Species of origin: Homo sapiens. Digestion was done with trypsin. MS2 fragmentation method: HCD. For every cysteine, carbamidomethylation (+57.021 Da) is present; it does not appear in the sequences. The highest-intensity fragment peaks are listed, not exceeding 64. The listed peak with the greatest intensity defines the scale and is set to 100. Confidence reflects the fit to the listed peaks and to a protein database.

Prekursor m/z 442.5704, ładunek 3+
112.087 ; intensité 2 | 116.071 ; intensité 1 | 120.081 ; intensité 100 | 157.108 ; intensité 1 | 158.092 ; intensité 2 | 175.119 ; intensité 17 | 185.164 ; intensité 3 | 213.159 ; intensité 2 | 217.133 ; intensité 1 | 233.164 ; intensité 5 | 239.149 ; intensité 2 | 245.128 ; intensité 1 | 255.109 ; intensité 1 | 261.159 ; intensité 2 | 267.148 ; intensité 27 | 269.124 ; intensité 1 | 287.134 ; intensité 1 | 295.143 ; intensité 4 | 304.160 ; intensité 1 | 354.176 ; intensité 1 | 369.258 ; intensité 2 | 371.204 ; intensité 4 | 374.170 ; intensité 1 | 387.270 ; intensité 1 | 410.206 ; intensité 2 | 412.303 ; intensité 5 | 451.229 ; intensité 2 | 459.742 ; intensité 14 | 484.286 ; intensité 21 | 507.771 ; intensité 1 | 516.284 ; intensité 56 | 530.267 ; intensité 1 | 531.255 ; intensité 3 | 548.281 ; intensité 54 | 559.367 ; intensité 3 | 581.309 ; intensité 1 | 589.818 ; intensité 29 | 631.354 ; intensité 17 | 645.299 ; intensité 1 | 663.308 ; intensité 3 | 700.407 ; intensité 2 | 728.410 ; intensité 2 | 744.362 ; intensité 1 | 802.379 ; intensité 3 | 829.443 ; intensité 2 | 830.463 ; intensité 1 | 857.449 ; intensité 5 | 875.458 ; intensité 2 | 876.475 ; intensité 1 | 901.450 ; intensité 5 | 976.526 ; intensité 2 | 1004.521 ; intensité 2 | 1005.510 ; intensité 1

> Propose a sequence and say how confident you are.
- FFIVRDPFER | confident

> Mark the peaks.
120.081 imm F, 516.284 y8++, 548.281 y4, 589.818 y9++, 267.148 a2, 484.286 int(IVRD), 175.119 y1, 459.742 y7++, 233.164 int(FI-CO), 901.450 y7-NH3, 295.143 b2, 371.204 int(VRD), 185.164 int(IV-CO), 663.308 y5, 802.379 y6-NH3, 531.255 y4-NH3, 261.159 int(FI), 369.258 int(IVR), 158.092 y1-NH3, 451.229 y3, 112.087 imm R-NH3, 410.206 y6++, 213.159 int(IV), 1005.510 b8-NH3, 304.160 y2, 645.299 y5-H2O, 581.309 y9-NH3++, 245.128 int(PF), 157.108 y1-H2O, 287.134 y2-NH3, 507.771 y8-NH3++, 374.170 int(PFE), 530.267 y4-H2O, 217.133 int(PF-CO)

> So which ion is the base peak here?
m/z 120.081 corresponds to imm F, i.e. the immonium ion of phenylalanine.

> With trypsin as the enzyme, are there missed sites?
Yes, 1: after R5.

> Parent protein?
Carbohydrate sulfotransferase 10 (CHST10, O43529), residues 185 to 194.